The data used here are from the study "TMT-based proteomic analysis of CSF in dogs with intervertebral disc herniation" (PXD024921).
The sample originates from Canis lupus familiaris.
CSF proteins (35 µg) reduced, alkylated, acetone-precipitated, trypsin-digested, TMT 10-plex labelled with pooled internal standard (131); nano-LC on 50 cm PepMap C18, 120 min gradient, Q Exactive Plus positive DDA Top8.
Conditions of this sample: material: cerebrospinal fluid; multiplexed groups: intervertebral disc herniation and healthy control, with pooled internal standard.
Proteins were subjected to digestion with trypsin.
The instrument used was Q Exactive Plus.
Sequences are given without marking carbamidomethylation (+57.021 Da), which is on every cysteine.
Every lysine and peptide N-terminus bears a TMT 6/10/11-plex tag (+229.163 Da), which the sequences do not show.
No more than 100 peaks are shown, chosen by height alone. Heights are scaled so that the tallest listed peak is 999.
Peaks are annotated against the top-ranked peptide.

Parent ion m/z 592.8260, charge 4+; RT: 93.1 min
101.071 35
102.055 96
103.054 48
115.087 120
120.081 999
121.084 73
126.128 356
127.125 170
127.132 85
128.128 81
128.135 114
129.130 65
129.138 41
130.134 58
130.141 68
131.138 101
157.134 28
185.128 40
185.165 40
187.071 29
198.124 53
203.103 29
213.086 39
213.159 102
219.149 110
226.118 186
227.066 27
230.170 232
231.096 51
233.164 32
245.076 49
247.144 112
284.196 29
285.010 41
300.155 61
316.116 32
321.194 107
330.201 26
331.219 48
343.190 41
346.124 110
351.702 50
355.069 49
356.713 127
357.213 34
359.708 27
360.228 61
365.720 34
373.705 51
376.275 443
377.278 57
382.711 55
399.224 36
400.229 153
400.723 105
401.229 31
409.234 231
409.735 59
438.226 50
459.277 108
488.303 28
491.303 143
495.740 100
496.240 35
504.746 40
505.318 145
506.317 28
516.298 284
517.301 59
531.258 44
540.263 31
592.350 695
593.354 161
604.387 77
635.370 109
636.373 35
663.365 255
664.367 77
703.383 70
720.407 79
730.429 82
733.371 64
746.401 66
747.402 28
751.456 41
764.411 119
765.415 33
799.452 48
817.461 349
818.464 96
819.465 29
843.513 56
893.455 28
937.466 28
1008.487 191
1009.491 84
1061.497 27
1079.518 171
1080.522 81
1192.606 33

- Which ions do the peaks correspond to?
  [(376.275, "y1"), (491.303, "y2"), (720.407, "y4"), (817.461, "y5"), (409.234, "y5²⁺"), (331.219, "b1"), (459.277, "b2"), (516.298, "b3"), (663.365, "b4"), (764.411, "b5"), (893.455, "b6"), (1008.487, "b7"), (1079.518, "b8"), (1192.606, "b9"), (703.383, "y4-NH3"), (351.702, "y4-H2O²⁺"), (799.452, "y5-H2O"), (400.229, "y5-H2O²⁺"), (400.723, "y5-NH3²⁺"), (746.401, "b5-H2O"), (488.303, "a3"), (635.370, "a4"), (157.134, "int AI-CO"), (185.128, "int AI"), (185.165, "int IV-CO"), (187.071, "int DA"), (198.124, "int PQ-CO"), (203.103, "int TE-CO"), (213.086, "int TE-H2O"), (213.159, "int IV"), (219.149, "int VF-CO"), (226.118, "int PQ"), (227.066, "int ED-H2O"), (231.096, "int TE"), (245.076, "int ED"), (247.144, "int VF"), (284.196, "int AIV"), (300.155, "int DAI"), (316.116, "int EDA"), (346.124, "int TED"), (360.228, "int IVF"), (399.224, "int DAIV"), (101.071, "immonium Q"), (102.055, "immonium E"), (120.081, "immonium F"), (230.170, "tag ion"), (126.128, "reporter"), (127.125, "reporter"), (127.132, "reporter"), (128.128, "reporter"), (128.135, "reporter"), (129.130, "reporter"), (129.138, "reporter"), (130.134, "reporter"), (130.141, "reporter"), (131.138, "reporter"), (121.084, "immonium F M+1"), (377.278, "y1 M+1"), (401.229, "y5-NH3²⁺ M+1"), (409.735, "y5²⁺ M+1"), (517.301, "b3 M+1"), (636.373, "a4 M+1"), (664.367, "b4 M+1"), (747.402, "b5-H2O M+1"), (765.415, "b5 M+1"), (818.464, "y5 M+1"), (819.465, "y5 M+2"), (1009.491, "b7 M+1"), (1080.522, "b8 M+1")]

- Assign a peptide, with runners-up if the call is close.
  TQGFTEDAIVFLPQTDK
Chance of being right: 99%

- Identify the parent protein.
  Prostaglandin-H2 D-isomerase (PTGDS, Q9XS65), residues 169 to 185; number of other genes with the same peptide: 4.

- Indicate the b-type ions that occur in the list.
  b1, b2, b3, b4, b5, b6, b7, b8 and b9.